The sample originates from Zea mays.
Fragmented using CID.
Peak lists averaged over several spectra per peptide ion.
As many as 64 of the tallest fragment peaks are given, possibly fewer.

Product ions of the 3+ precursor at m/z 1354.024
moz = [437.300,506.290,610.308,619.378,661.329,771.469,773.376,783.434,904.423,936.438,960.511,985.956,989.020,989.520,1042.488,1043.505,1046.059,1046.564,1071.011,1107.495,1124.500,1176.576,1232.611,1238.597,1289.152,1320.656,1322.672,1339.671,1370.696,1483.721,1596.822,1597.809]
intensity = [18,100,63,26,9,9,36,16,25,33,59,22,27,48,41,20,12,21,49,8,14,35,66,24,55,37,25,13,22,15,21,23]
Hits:
1) DLGPQVYYSTLFFFEYLGPLIIYPMFYYLPVYK 90%
Molecular formula: C207H283N35O48S
Calculated monoisotopic mass: 4059.0500 Da
Share of listed intensity explained: 51%
Backbone bonds with an ion: 11 of 32
Assigned peaks: {"y(4)": 506.290, "b(6)": 610.308, "y(5)": 619.378, "b(7)": 773.376, "b(8)": 936.438, "y(15)++": 960.511, "y(16)++": 989.020, "y(16)++ isotope": 989.520, "b(10)-NH3": 1107.495, "b(10)": 1124.500, "y(10)": 1320.656, "y(11)": 1483.721, "y(12)": 1596.822, "y(12) isotope": 1597.809}